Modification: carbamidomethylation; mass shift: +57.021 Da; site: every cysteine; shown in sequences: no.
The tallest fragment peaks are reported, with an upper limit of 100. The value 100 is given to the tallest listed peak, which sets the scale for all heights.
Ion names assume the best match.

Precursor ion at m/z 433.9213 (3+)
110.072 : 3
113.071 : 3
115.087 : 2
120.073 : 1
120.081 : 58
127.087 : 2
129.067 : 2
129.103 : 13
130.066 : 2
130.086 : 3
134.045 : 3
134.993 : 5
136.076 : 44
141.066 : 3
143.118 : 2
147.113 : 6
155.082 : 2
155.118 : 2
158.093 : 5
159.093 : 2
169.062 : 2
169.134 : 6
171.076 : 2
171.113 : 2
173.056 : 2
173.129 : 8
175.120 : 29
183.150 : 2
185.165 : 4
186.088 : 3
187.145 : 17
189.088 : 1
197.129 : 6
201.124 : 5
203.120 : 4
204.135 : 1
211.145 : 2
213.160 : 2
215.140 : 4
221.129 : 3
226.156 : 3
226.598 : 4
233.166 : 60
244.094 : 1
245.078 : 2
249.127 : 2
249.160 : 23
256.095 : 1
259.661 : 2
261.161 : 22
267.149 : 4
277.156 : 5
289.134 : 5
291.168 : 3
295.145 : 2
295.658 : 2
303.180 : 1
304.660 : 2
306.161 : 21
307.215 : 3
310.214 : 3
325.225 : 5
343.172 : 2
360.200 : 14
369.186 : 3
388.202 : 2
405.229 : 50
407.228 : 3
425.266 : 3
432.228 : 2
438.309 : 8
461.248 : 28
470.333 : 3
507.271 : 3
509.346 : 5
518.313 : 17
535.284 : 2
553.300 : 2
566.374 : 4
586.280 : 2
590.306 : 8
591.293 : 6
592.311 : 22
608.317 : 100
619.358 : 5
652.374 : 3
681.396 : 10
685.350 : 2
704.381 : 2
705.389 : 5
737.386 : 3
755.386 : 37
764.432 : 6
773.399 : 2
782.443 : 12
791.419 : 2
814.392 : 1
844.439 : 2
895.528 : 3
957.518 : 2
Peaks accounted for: 158.09 is y1-17, 175.12 is y1, 203.12 is y3^2+, 211.15 is b4-17^2+, 226.16 is b2, 244.09 is internal AGD, 259.66 is y4^2+, 289.13 is y2-17, 306.16 is y2, 307.22 is b3-18, 310.21 is internal PVI, 325.23 is b3, 388.20 is y3-17, 405.23 is y3, 438.31 is b4, 509.35 is b5, 518.31 is y4, 553.30 is internal PVIAGD, 566.37 is b6, 619.36 is y5, 681.40 is b7, 764.43 is b8-18, 773.40 is y7-18, 782.44 is b8, 791.42 is y7, 844.44 is y8-18, 895.53 is b9, 957.52 is y9-18
Possible peptides:
* KPVIAGDTLVMR, 0.99
Precursor error: +3.1 ppm; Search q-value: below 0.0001

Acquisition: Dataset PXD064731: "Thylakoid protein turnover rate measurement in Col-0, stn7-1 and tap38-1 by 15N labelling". Species sampled: Arabidopsis thaliana. The enzyme used for digestion was trypsin. Tandem mass spectra were obtained on Orbitrap Exploris 240 by means of HCD fragmentation.